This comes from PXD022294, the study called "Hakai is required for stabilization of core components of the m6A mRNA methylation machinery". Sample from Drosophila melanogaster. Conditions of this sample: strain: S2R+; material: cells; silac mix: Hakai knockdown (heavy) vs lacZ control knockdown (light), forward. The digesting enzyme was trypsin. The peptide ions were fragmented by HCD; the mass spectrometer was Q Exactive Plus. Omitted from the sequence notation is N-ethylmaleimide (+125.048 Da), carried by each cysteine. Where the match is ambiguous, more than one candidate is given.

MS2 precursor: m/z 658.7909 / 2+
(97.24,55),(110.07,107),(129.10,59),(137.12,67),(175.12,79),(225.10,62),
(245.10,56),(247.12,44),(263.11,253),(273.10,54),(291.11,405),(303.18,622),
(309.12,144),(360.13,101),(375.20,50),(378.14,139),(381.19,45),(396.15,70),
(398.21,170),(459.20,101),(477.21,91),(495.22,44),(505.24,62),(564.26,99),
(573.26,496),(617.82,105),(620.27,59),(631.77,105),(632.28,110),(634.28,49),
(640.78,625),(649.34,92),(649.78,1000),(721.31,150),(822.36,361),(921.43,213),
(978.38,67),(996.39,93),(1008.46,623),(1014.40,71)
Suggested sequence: (+42.01)-EHSVTSESDQR
Match confidence: medium
Alternative assignments: none found
Measured neutral mass: 1315.567 Da
Fragment ions:
H immonium: 110.07
y1: 175.12
HS internal: 225.10
b2-H2O: 291.11
y2: 303.18
b2: 309.12
b3-H2O: 378.14
b3: 396.15
b4-H2O: 477.21
b4: 495.22
y4: 505.24
y10-H2O²⁺: 564.26
y10²⁺: 573.26
y5: 634.28
precursor-H2O²⁺: 649.78
y6: 721.31
y7: 822.36
y8: 921.43
b9-H2O: 996.39
y9: 1008.46
b9: 1014.40